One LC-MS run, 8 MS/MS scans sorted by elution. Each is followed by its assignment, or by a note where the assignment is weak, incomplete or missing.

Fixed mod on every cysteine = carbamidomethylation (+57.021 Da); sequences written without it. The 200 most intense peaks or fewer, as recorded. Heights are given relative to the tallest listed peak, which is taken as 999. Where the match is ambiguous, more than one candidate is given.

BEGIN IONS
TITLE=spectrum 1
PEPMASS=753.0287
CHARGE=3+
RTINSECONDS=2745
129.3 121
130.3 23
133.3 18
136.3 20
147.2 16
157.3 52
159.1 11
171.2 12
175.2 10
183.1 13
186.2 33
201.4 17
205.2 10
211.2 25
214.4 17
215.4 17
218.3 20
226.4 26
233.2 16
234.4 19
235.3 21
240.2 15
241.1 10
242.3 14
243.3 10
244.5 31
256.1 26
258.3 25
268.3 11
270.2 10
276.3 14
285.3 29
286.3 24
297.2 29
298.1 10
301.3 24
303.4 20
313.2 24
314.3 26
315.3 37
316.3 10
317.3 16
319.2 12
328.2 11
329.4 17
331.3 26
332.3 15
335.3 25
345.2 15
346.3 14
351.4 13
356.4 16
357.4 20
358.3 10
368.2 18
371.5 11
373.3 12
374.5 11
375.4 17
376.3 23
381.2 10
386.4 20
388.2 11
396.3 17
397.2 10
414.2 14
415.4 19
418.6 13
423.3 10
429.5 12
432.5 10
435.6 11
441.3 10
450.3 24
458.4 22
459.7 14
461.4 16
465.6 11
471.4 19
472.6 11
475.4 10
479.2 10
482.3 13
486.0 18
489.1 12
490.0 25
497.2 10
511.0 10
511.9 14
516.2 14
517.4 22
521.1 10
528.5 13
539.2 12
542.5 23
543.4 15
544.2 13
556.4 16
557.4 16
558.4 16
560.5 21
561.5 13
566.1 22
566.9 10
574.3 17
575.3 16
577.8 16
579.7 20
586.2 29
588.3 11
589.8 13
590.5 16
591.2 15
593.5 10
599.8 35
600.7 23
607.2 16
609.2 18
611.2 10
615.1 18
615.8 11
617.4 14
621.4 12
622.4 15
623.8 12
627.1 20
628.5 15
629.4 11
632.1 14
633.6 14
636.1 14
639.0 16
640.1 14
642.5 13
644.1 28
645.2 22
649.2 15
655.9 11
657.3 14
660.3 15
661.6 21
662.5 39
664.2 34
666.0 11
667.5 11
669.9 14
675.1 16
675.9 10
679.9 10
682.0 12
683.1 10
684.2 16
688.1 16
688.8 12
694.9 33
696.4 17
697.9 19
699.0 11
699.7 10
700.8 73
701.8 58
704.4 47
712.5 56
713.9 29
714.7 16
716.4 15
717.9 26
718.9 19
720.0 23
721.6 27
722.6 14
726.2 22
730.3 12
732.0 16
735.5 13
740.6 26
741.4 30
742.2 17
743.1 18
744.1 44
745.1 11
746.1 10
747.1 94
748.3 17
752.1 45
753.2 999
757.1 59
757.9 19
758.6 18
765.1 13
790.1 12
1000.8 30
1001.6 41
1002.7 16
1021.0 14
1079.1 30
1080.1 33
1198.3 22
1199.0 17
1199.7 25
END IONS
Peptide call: VGVGTCGIADKPMTQYQDTSK at M+1 (probable)
Explained intensity: 15%
Ion assignments: y1 at 147.2, y3 at 335.3, y4 at 450.3, y6 at 741.4, y12^2+ at 721.6, y13^2+ at 757.1, y19^3+ at 700.8, b2 at 157.3, b4 at 313.2, b5 at 414.2, b6 at 574.3, b13^2+ at 644.1, b15^2+ at 758.6, y12-H2O^2+ at 712.5, y12-H2O^3+ at 475.4, a2 or y1-H2O at 129.3, precursor-H2O^3+ at 747.1, imm. Y at 136.3, y6 M+1 at 742.2

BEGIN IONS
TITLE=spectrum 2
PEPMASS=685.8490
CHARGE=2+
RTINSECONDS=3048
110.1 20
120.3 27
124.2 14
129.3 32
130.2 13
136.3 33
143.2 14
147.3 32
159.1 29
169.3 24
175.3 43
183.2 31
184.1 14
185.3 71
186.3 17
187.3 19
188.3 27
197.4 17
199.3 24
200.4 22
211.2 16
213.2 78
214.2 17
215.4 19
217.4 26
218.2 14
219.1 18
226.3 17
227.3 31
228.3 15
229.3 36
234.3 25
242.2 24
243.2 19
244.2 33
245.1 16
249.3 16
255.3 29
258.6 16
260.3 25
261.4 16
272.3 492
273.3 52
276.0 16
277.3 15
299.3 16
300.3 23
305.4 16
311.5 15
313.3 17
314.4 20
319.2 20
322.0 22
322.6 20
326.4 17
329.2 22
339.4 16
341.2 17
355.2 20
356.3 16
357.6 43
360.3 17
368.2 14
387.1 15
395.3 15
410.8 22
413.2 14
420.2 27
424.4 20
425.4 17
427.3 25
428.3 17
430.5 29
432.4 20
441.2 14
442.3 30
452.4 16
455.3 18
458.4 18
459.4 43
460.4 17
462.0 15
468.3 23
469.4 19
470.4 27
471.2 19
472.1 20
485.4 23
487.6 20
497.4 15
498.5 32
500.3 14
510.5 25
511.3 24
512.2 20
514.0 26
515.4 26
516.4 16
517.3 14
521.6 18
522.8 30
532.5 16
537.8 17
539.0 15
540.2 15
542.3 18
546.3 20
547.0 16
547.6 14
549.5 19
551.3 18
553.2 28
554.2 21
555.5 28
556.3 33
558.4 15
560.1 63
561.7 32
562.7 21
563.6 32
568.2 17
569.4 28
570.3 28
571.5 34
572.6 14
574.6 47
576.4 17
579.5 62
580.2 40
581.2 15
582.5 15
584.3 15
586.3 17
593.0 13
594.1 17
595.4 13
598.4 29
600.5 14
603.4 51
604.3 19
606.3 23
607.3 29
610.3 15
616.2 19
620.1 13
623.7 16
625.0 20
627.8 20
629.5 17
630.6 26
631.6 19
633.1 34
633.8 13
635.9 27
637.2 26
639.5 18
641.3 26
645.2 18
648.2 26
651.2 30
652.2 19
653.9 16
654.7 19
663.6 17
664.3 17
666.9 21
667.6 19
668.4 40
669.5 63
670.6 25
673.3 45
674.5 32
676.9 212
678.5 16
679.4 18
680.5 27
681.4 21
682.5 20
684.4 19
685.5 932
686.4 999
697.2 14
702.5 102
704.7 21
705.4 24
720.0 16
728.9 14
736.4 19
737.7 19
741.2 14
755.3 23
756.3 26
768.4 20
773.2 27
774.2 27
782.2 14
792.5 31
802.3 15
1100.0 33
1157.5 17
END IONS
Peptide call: LN(+0.98)AGLQAVSEDPR (confident)
Explained intensity: 16%
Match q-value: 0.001
Ion assignments: y1 at 175.3, y5 at 603.4, y6 at 702.5, b2 at 229.3, b3 at 300.3, b5 at 470.4, b7 at 669.5, b4-H2O at 339.4, b5-H2O at 452.4, y2 or a3 at 272.3, precursor-H2O^2+ at 676.9, y5 M+1 at 604.3, b7 M+1 at 670.6

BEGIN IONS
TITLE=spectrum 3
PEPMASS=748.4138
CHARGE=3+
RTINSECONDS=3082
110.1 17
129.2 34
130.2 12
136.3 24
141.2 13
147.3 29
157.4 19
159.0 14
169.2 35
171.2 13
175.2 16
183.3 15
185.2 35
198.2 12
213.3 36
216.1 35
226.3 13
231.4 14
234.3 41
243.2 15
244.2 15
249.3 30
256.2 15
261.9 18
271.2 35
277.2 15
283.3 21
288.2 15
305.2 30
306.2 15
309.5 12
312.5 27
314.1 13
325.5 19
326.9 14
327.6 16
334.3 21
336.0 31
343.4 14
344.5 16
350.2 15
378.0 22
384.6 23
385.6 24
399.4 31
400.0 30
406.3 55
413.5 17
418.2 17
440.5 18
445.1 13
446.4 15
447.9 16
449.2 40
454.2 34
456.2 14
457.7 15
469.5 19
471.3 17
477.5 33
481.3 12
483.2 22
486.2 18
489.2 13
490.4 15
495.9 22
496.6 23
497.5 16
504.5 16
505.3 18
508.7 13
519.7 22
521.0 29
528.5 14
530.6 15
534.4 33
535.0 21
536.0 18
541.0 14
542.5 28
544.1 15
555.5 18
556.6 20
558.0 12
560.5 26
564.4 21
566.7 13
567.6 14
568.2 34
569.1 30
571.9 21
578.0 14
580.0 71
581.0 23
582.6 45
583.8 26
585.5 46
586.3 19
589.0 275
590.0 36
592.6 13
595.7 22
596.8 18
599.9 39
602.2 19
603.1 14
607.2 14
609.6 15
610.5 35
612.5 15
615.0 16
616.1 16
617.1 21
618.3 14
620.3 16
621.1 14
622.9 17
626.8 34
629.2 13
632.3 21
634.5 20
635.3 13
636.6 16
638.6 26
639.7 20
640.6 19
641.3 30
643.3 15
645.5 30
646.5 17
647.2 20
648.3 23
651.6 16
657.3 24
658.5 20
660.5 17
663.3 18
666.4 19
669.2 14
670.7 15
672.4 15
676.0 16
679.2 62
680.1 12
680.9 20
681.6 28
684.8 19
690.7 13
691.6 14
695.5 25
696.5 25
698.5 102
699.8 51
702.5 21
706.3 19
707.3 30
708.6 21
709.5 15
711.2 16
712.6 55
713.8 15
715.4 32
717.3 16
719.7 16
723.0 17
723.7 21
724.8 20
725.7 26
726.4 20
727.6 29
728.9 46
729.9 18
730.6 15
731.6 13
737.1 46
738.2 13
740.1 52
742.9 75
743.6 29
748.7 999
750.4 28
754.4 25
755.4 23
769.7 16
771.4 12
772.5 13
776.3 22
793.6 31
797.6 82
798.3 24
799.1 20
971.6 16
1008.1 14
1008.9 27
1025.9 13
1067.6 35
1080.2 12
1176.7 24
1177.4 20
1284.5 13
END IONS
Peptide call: KSVK(+43.01)VIVVGNPANTNCLTASK (possible); alternatively K(+43.01)SVKVIVVGNPANTNCLTASK (unlikely)
Ion assignments, taking the likeliest candidate: y2 at 234.3, y3 at 305.2, y4 at 406.3, y11 at 1176.7, y11^2+ at 589.0, b2 at 216.1, b5 at 585.5, b6 at 698.5, b7 at 797.6, b7^2+ at 399.4, b9^2+ at 477.5, b10 at 1067.6, b10^2+ at 534.4, y1-H2O at 129.2, b5 M+1 at 586.3

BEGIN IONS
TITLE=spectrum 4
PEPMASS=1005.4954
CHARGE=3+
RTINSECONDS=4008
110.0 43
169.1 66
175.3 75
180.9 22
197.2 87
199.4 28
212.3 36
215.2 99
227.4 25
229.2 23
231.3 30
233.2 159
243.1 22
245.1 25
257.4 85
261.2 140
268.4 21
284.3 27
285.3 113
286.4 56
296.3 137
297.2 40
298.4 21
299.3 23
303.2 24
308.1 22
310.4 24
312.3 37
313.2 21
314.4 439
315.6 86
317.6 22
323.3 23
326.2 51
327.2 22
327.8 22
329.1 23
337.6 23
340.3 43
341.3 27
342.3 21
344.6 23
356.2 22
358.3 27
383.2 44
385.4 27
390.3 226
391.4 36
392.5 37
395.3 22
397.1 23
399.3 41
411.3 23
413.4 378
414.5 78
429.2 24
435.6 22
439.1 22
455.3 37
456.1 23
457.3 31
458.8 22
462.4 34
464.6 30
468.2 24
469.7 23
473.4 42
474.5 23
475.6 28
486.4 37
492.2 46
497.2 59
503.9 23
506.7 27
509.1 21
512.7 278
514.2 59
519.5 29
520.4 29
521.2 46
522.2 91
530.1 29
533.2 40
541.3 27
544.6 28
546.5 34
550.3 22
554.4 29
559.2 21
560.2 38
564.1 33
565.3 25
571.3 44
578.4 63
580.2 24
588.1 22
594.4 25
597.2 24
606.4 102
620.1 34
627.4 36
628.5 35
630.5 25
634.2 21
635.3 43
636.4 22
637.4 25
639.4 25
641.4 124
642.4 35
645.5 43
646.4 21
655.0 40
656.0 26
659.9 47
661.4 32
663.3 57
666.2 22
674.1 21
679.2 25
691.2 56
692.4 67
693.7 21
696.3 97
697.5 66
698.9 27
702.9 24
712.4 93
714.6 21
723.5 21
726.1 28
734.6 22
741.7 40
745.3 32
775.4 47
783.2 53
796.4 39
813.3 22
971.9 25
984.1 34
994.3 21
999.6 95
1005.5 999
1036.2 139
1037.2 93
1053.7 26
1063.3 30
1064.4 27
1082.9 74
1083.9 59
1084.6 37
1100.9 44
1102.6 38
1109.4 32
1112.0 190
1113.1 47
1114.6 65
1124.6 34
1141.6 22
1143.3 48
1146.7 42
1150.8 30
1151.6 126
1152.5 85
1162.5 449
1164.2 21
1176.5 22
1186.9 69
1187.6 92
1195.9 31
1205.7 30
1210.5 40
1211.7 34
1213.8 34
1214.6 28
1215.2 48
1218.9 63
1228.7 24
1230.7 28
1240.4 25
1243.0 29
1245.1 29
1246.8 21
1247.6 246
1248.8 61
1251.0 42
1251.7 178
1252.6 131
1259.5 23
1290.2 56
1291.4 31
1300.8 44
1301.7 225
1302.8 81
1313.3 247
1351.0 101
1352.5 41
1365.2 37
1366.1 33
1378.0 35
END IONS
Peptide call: M(+15.99)LEMGITGPEGHVLSR(+0.98)PEELEAEAVFR (unlikely)
Ion assignments: y1 at 175.3, y4 at 492.2, y6 at 692.4, y20^2+ at 1112.0, y23^2+ at 1247.6, y24^2+ at 1313.3, b2 at 261.2, b3 at 390.3, b4 at 521.2, b5 at 578.4, b6 at 691.2, b12^2+ at 635.3, b5-H2O at 560.2, b11-H2O at 1114.6, a2 at 233.2, y21^2+ or b21^2+ at 1162.5, precursor-H2O^3+ at 999.6, imm. H at 110.0, b3 M+1 at 391.4

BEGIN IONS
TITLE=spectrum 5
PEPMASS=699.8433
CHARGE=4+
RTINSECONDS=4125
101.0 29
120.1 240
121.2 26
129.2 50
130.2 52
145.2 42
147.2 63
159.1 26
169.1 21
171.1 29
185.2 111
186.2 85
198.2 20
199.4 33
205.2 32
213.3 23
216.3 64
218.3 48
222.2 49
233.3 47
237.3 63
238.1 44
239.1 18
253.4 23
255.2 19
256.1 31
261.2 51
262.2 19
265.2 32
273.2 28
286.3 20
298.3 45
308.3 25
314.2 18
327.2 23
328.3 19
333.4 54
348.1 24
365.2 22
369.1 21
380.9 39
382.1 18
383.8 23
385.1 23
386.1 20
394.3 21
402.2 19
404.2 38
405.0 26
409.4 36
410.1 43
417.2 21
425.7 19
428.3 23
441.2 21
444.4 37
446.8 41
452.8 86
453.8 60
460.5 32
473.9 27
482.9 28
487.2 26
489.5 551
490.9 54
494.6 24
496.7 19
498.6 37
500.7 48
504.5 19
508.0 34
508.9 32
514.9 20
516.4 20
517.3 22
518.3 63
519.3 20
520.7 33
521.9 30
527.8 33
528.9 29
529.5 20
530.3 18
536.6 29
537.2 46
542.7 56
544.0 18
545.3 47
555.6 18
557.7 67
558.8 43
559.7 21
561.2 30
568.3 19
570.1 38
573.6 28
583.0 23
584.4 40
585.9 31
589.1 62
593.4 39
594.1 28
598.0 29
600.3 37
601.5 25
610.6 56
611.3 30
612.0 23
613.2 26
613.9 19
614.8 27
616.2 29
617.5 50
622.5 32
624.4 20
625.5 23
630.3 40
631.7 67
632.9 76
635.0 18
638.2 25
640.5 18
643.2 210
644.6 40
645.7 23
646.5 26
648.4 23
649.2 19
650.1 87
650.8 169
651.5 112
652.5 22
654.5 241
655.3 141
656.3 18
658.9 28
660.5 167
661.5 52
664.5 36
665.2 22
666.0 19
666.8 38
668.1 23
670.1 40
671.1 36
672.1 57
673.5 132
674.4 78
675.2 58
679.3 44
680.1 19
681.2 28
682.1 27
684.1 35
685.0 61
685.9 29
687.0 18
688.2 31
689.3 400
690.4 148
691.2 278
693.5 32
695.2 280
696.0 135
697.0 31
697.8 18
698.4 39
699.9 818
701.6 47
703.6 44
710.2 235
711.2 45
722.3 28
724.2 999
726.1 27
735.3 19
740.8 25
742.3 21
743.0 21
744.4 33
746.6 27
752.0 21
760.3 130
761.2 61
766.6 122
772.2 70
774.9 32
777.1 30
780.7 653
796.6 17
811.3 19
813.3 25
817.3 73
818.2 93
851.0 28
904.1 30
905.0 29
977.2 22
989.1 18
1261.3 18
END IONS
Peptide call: SGAFGHLFRPDNFIFGQSGAGNNWAK at M+1 (possible); alternatively SGAFGHLFRPDN(+0.98)FIFGQSGAGNNWAK (possible)
Ion assignments, taking the likeliest candidate: y1 at 147.2, y3 at 404.2, y4 at 518.3, y6 at 689.3, y7 at 760.3, y9^2+ at 452.8, b2 at 145.2, b12^2+ at 650.8, b13^2+ at 724.2, b14^2+ at 780.7, y18-H2O^3+ or b18-H2O^3+ at 654.5, y18^3+ or b18^3+ at 660.5, precursor-H2O^4+ at 695.2, imm. F at 120.1, imm. W at 159.1, y4 M+1 at 519.3, y6 M+1 at 690.4, y7 M+1 at 761.2

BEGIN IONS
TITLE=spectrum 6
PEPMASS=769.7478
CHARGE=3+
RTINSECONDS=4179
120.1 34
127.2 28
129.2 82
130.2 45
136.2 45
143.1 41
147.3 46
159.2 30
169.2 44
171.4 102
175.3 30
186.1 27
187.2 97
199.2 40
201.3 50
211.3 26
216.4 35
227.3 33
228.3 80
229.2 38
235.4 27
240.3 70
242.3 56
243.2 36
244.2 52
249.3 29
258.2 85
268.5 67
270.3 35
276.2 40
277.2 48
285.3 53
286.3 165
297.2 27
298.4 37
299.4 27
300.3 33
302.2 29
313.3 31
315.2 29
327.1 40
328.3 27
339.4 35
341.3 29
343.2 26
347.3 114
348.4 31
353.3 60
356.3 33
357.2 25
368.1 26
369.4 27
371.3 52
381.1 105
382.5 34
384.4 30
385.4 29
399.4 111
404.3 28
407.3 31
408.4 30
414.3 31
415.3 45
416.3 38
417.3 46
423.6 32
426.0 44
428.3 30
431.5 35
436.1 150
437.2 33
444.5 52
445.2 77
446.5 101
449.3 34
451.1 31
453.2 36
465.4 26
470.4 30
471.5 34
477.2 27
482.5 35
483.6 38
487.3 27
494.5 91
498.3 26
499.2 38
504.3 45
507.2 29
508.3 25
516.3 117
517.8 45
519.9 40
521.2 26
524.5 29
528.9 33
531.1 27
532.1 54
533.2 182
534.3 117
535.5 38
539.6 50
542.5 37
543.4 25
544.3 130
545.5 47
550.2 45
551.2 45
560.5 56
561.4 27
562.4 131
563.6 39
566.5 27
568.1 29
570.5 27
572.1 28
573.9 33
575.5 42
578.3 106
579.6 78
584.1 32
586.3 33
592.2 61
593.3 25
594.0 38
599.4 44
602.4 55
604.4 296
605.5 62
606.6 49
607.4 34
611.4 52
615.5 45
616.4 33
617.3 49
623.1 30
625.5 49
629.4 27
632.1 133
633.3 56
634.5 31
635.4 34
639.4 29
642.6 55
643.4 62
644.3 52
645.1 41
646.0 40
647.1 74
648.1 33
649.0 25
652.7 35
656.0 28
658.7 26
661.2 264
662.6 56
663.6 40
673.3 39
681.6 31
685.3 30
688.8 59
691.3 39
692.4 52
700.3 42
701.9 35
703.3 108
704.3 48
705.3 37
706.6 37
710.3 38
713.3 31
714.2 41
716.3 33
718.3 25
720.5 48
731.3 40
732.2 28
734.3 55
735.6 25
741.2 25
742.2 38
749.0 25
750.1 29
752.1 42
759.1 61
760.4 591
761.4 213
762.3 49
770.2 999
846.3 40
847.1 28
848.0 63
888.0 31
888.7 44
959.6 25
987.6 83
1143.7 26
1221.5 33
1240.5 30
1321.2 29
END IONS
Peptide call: not identified

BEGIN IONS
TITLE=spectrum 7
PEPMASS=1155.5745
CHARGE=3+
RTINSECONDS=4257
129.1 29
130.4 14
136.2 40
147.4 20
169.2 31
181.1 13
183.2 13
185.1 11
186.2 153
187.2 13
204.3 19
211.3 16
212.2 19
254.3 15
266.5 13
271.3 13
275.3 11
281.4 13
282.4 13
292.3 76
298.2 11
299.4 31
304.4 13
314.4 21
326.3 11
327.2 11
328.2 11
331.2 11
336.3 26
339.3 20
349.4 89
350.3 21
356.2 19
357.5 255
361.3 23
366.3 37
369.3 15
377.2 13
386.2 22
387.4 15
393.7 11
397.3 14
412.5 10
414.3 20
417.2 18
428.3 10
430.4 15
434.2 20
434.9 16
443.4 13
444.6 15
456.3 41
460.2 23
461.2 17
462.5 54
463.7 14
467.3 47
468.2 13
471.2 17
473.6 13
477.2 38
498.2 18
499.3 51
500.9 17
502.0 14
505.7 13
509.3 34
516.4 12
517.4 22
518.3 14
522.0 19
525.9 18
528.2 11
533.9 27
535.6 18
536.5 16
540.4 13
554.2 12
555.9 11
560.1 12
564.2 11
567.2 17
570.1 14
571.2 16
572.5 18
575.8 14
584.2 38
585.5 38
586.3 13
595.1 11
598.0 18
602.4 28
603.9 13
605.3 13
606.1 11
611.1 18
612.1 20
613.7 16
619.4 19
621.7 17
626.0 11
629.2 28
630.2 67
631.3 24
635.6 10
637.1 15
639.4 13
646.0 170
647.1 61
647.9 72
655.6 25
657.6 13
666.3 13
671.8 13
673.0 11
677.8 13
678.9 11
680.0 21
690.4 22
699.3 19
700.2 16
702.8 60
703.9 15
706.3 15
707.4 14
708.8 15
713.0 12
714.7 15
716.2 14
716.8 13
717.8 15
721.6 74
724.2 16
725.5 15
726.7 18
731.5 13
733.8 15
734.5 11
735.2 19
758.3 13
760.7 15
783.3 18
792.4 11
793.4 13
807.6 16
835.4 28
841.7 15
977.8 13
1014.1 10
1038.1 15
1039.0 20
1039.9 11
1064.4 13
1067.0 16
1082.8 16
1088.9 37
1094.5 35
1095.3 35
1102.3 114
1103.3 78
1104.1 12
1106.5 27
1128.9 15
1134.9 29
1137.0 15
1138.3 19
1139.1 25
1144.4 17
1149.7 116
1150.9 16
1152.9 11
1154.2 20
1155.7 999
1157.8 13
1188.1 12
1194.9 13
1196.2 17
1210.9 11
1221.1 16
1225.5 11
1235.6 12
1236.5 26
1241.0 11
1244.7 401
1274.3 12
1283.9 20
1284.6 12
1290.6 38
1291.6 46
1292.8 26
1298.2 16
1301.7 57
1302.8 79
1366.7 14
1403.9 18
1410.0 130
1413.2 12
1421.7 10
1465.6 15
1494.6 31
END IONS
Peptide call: GQYQGLSQDPNSLSN(+0.98)LDQDLPNNMIHQVPIK (unlikely); alternatively GQYQGLSQDPNSLSNLDQDLPNN(+0.98)MIHQVPIK (unlikely); alternatively GQYQGLSQDPNSLSNLDQ(+0.98)DLPNNMIHQVPIK (unlikely); alternatively GQYQGLSQDPNSLSNLDQDLPN(+0.98)NMIHQVPIK (unlikely)
Ion assignments, taking the likeliest candidate: y3 at 357.5, y4 at 456.3, y5 at 584.2, y6 at 721.6, y11 at 1290.6, y11^2+ at 646.0, y12 at 1403.9, y12^2+ at 702.8, y22^2+ at 1244.7, y25^2+ at 1410.0, b2 at 186.2, b3 at 349.4, b4 at 477.2, b7 at 734.5, b6-NH3 at 630.2, precursor-H2O^3+ at 1149.7, imm. Y at 136.2, b3 M+1 at 350.3, b6-NH3 M+1 at 631.3

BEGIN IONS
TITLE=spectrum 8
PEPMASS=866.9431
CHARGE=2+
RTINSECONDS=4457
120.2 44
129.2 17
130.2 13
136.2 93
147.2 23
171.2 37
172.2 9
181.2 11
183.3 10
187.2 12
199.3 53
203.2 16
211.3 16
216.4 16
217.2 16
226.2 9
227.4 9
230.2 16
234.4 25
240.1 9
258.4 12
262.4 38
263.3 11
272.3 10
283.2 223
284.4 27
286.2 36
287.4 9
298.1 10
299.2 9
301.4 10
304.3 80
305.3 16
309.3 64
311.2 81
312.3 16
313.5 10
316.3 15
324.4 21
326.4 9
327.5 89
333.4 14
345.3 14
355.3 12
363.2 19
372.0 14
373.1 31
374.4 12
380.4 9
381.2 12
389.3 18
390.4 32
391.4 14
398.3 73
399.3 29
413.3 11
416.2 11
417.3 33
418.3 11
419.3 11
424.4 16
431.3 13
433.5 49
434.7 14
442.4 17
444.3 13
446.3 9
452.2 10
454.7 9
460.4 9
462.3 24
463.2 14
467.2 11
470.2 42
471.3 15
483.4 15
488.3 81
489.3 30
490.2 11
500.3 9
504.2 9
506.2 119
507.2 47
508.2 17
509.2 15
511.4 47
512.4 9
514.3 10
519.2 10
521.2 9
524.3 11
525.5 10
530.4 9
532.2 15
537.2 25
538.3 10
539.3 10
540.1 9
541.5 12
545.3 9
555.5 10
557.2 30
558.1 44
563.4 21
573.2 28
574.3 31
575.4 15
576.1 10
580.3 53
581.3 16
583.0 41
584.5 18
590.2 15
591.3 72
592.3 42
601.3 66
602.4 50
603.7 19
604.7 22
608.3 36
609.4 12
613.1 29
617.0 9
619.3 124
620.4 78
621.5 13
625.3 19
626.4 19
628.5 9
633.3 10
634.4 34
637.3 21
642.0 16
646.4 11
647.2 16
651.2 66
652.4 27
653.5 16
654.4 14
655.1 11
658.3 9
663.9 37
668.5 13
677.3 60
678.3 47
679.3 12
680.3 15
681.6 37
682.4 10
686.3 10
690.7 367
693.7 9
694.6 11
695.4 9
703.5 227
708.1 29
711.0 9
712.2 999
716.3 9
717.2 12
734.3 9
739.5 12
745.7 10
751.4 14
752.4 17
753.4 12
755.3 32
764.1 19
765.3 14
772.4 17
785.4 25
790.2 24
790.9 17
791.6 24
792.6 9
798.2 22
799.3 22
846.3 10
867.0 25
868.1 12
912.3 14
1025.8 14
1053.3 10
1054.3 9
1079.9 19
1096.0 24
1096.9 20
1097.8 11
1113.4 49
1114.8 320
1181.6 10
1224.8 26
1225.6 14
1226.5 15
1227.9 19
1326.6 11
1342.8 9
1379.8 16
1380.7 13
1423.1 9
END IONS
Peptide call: SDTSDIPLLLSQ(+0.98)VESK (confident)
Explained intensity: 17%
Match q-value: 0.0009
Ion assignments: y1 at 147.2, y4 at 462.3, y7 at 791.6, y10 at 1114.8, b3 at 304.3, b5 at 506.2, b6 at 619.3, y5-H2O at 573.2, y5-NH3 at 574.3, b3-H2O at 286.2, b4-H2O at 373.1, b5-H2O at 488.3, b6-H2O at 601.3, b5-H2O M+1 at 489.3, b5 M+1 at 507.2, y5-NH3 M+1 at 575.4, y7 M+1 at 792.6

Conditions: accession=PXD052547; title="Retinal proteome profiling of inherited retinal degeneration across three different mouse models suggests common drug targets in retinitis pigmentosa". This sample is of Mus musculus origin. Protein digestion was performed with trypsin. Fragment spectra were generated by HCD and measured on Orbitrap Fusion Lumos. The fragment scans are low resolution (about ±0.5 m/z).